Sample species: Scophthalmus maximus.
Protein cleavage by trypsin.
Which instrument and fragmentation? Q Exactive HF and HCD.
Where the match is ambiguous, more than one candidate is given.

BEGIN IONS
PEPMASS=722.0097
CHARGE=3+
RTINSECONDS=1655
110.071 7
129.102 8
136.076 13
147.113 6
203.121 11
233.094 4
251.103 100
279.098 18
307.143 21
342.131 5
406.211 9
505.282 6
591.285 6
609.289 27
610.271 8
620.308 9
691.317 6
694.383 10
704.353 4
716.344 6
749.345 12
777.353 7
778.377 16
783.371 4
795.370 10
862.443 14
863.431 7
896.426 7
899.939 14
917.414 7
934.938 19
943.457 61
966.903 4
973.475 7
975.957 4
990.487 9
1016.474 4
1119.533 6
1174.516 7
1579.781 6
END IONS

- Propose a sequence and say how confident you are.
  1) DYSSRPPNQEQLEDVVC(+57.02)K: 90%

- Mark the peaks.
  129.102 [y1-H2O] | 136.076 [imm. Y] | 147.113 [y1] | 251.103 [a2] | 279.098 [b2] | 307.143 [y2] | 406.211 [y3] | 505.282 [y4] | 620.308 [y5] | 749.345 [y6] | 778.377 [y13++] | 862.443 [y7] | 899.939 [y15++] | 917.414 [b8] | 934.938 [y16-NH3++] | 943.457 [y16++] | 973.475 [y8-NH3] | 990.487 [y8] | 1016.474 [y17-NH3++] | 1119.533 [y9] | 1174.516 [b10]

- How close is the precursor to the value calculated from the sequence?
  The error is +7.9 ppm, given a calculated m/z of 722.0040.

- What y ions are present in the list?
  y1, y2, y3, y4, y5, y6, y7, y8, y9, y13, y15 and y16.

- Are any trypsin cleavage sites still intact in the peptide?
  None were missed.